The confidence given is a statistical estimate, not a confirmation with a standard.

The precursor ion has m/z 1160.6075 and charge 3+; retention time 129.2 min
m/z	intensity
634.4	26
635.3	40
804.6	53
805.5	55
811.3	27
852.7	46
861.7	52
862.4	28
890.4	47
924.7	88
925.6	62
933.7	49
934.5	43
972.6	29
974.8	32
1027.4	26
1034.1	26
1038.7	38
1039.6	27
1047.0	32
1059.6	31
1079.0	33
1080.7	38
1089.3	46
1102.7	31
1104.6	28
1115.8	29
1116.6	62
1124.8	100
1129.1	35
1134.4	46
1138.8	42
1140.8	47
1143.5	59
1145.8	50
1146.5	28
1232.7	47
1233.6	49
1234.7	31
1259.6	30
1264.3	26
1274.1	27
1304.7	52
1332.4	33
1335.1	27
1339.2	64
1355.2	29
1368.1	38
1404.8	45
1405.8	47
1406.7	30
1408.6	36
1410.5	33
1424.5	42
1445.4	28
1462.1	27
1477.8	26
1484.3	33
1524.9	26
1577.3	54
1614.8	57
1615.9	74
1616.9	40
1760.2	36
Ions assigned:
- 634.4: y_4
- 804.6: y_6 +GL
- 1145.8: y_8 +C(+125.05)I
- 1232.7: y_9 +S
- 1404.8: y_11 +TA
- 1614.8: y_13 +PI
- 811.3: b_11++
- 861.7: b_12++ +T
- 933.7: b_14++ +GS
- 1038.7: b_16++ +PI
- 1089.3: b_17++ +T
- 1124.8: b_18++ +A
- 1355.2: y_22-H2O++
- 1115.8: b_18-H2O++
- 890.4: b_6 or b_13++
- 1405.8: y_11 M+1
Peptide call: (+229.16)-VPVLDHWWQTETGSPITASC(+125.05)IGLGNSK(+229.16)
Reliability: 90%
Lower-ranked matches: none found
Mods: a TMT 6/10/11-plex tag on the N-terminus, N-ethylmaleimide on C20 and a TMT 6/10/11-plex tag on K27
Elemental formula: C151[13C]8H245N37[15N]2O46S
Calculated mass: 3478.7961 Da
Precursor error: +1.3 ppm
Intensity explained: 28%
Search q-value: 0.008
From protein: Acyl-CoA synthetase short-chain family member 3, mitochondrial (Acss3, Q14DH7)
Position in protein: 437-463
Organism: Mus musculus
Order not fixed by the main ion series: V1-E11, G13-S14, P15-I16, C20-I21, G22-L23, G24-K27

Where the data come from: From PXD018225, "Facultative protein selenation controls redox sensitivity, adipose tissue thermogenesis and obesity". Organism: Mus musculus. Enzymatic digestion was performed using trypsin. Run on LTQ Orbitrap Velos, fragmented with CID. Fragment m/z values are accurate only to about 0.5.